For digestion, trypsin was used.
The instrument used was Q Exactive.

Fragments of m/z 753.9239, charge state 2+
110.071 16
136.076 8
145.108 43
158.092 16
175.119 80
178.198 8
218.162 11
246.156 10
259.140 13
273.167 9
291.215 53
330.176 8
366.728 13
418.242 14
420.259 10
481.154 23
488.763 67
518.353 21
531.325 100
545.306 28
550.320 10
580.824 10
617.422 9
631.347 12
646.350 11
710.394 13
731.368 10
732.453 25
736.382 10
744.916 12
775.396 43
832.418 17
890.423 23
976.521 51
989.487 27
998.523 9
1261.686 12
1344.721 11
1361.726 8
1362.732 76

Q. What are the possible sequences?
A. [+144.1021]-TK[+144.1021]VDEDLAATR
Est. probability: 99%

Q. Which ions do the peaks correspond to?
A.
175.119: y1
418.242: y4
531.325: y5
646.350: y6
775.396: y7
890.423: y8
989.487: y9
1261.686: y10
631.347: y10²⁺
246.156: b1
518.353: b2
617.422: b3
732.453: b4
976.521: b6
488.763: b6²⁺
545.306: b7²⁺
580.824: b8²⁺
158.092: y1-NH3
259.140: y2-NH3
330.176: y3-NH3
218.162: a1
744.916: precursor-H2O²⁺
145.108: whole tag